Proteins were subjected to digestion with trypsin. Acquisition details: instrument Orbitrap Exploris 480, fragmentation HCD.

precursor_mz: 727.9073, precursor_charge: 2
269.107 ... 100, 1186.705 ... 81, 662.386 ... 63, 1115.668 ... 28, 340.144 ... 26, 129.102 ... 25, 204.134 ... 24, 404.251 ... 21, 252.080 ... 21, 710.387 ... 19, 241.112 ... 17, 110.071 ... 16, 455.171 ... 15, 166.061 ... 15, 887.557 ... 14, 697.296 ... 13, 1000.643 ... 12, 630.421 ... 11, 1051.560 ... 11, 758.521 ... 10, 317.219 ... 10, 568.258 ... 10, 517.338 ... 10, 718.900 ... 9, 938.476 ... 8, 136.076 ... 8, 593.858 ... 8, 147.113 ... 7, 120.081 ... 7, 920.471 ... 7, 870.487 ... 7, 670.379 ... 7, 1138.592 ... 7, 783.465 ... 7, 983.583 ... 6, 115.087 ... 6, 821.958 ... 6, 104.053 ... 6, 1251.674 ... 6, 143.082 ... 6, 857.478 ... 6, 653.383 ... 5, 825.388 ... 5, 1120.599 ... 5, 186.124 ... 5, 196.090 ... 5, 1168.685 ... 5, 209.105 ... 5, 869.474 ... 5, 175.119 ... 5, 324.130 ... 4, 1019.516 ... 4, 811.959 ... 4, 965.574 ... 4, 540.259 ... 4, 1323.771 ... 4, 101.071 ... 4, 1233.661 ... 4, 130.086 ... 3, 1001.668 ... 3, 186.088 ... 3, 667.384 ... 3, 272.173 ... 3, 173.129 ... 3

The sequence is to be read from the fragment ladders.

The precursor is at m/z 727.9073, its charge is 2+, and its neutral mass is 1453.800 Da.

y series (read from the C-terminus; start 19.018, water plus a proton):
y1 147.113: +128.095 = K
y2 204.134: +57.021 = G
y3 317.219: +113.085 = L/I
y4 404.251: +87.032 = S
y5 517.338: +113.087 = L/I
y6 630.421: +113.083 = L/I
y7 758.521: +128.100 = K
y8 887.557: +129.036 = E
y9 1000.643: +113.086 = L/I
y10 1115.668: +115.025 = D
y11 1186.705: +71.037 = A
y12 1323.771: +137.066 = H
From: last y ion; to: whole peptide (MH+); difference: 131.04 = M

b series, reading in from the N-terminus, initial value a proton (1.007):
b2 269.107: +268.100 = a gap consistent with H + M
b3 340.144: +71.037 = A
b4 455.171: +115.027 = D
b5 568.258: +113.087 = L/I
b6 697.296: +129.038 = E
b7 825.388: +128.092 = K
b8 938.476: +113.088 = L/I
b9 1051.560: +113.084 = L/I
b10 1138.592: +87.032 = S
b11 1251.674: +113.082 = L/I
Last b ion to MH+ minus water: 185.12 = a gap consistent with G + K

Answer: the peptide is MHADLEKLLSLGK, with calculated mass 1453.796 Da. The masses do not tell L from I, so that choice is not read from the ladders.

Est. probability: 99%
Annotated peaks:
ion	m/z
immonium M	104.053
immonium H	110.071
y1-H2O	129.102
y1-NH3	130.086
y1	147.113
y2-H2O	186.124
y2	204.134
int(HA)	209.105
a2	241.112
b2	269.107
y3	317.219
int(HAD)	324.130
b3	340.144
y4	404.251
b4	455.171
y5	517.338
a5	540.259
b5	568.258
y11^2+	593.858
y6	630.421
y12-H2O^2+	653.383
y12^2+	662.386
b6	697.296
prec-H2O^2+	718.900
y7	758.521
b7	825.388
y8	887.557
b8-H2O	920.471
b8	938.476
y9	1000.643
b9	1051.560
y10	1115.668
b10	1138.592
y11-H2O	1168.685
y11	1186.705
b11-H2O	1233.661
b11	1251.674
y12	1323.771